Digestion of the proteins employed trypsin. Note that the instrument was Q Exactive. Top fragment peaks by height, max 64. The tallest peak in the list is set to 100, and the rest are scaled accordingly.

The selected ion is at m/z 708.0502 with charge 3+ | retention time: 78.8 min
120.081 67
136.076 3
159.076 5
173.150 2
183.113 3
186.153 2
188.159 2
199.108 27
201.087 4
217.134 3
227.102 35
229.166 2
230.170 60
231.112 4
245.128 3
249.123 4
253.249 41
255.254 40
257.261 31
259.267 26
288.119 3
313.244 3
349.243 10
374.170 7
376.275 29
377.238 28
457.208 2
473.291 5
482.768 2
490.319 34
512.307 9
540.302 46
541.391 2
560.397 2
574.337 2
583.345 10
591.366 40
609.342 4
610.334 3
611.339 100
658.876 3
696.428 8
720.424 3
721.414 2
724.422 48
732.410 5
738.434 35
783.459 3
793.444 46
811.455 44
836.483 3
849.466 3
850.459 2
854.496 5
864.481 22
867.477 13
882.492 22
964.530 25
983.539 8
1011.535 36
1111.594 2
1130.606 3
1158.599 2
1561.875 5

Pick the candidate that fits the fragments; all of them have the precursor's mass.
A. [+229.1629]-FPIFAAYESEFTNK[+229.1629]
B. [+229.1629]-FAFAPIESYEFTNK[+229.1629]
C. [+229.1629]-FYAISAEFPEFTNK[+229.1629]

Candidate C. Matched b and y ions by option: 6 for A, 6 for B and 16 for C.

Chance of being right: 99%
Fragment ions: 120.081 imm F, 136.076 imm Y, 159.076 internal SA, 199.108 internal PE-CO, 201.087 internal AE, 217.134 internal FP-CO, 227.102 internal PE, 230.170 whole tag, 231.112 internal FT-H2O, 245.128 internal FP, 249.123 internal FT, 288.119 internal SAE, 349.243 a1, 374.170 internal EFP, 376.275 y1, 377.238 b1, 473.291 y2-NH3, 482.768 y6²⁺, 490.319 y2, 512.307 a2, 540.302 b2, 574.337 y3-NH3, 583.345 a3, 591.366 y3, 611.339 b3, 696.428 a4, 720.424 y4-H2O, 721.414 y4-NH3, 724.422 b4, 738.434 y4, 783.459 a5, 793.444 b5-H2O, 811.455 b5, 849.466 y5-H2O, 854.496 a6, 864.481 b6-H2O, 867.477 y5, 882.492 b6, 964.530 y6, 983.539 a7, 1011.535 b7, 1111.594 y7, 1130.606 a8, 1158.599 b8